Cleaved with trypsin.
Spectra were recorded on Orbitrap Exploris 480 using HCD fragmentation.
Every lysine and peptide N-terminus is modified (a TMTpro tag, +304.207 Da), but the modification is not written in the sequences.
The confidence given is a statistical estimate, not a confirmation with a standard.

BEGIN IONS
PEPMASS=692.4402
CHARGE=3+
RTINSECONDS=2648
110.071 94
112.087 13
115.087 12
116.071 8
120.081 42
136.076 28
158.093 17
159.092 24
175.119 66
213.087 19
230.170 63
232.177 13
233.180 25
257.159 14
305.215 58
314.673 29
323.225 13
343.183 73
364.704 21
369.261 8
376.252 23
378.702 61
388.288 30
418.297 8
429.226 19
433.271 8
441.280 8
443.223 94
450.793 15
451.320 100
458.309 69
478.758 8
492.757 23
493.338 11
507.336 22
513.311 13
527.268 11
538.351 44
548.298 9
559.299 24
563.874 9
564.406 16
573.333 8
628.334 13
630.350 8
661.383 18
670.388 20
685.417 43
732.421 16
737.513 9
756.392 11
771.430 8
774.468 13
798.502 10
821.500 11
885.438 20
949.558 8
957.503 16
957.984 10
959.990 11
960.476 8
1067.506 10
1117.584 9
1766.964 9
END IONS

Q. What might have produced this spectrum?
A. KYLLQEQLK
How sure: firm, 99%

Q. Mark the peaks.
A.
mz,ion
136.076,imm Y
305.215,intact tag
369.261,b(1)++
450.793,b(2)++
451.320,y(1)
507.336,b(3)++
563.874,b(4)++
564.406,y(2)
661.383,y(8)-NH3++
737.513,b(1)
821.500,y(4)
949.558,y(5)

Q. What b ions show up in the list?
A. b1, b2, b3 and b4.

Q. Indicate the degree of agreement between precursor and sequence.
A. We calculate m/z 692.4397, so the error is +0.8 ppm.